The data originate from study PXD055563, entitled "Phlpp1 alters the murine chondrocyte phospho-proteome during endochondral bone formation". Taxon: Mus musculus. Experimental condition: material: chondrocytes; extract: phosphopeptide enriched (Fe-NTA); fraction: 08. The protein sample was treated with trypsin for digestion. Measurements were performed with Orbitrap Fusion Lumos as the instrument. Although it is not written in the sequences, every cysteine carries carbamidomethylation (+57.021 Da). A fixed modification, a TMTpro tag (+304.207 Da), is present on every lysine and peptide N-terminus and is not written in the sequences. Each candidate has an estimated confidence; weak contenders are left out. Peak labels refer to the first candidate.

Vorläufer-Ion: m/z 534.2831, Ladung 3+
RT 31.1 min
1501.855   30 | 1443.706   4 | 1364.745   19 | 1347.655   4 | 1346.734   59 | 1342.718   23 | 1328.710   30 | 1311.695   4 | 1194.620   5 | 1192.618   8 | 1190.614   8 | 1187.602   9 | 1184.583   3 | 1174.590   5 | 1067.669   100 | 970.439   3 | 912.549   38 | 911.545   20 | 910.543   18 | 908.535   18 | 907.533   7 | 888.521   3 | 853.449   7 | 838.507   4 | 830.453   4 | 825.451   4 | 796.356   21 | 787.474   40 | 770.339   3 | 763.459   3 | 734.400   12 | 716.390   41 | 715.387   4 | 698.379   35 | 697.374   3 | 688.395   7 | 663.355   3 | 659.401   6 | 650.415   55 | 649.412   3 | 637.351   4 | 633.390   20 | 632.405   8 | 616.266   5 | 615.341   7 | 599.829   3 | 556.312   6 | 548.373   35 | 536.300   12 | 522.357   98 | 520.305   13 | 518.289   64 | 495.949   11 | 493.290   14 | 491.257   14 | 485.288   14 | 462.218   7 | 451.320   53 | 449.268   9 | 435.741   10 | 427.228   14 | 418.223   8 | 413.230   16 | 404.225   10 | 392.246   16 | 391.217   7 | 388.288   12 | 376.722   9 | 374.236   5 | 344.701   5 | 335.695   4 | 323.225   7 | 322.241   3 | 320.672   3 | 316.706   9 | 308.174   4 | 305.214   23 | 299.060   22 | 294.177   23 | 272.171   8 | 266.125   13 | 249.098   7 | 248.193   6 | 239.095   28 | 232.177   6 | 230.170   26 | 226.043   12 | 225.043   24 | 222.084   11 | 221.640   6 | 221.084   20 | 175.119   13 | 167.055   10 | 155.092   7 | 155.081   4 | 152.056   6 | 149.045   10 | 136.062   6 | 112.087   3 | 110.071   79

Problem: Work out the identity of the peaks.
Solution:
451.320	y1
522.357	y2
650.415	y3
787.474	y4
888.521	y5
493.290	y6++
392.246	b1
449.268	b2
616.266	b3
632.405	y3-H2O
633.390	y3-NH3
556.312	y8-H3PO4++
518.289	b3-H3PO4
615.341	b4-H3PO4
716.390	b5-H3PO4
796.356	b5-H2O
853.449	b6-H3PO4
427.228	b6-H3PO4++
491.257	b7-H3PO4++
110.071	immonium H
305.214	tag ion

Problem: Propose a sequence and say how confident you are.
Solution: SGS[Phospho]PTHQAK (firm, 99%)

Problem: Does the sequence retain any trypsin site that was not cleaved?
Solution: Zero.

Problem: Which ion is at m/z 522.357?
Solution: m/z 522.357, ion y2, the last 2 residues (AK), charge 1+.

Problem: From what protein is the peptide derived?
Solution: Kinesin-like protein KIF26B (Kif26b, Q7TNC6), residues 281 to 289.

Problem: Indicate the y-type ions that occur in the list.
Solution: y1, y2, y3, y4, y5 and y6.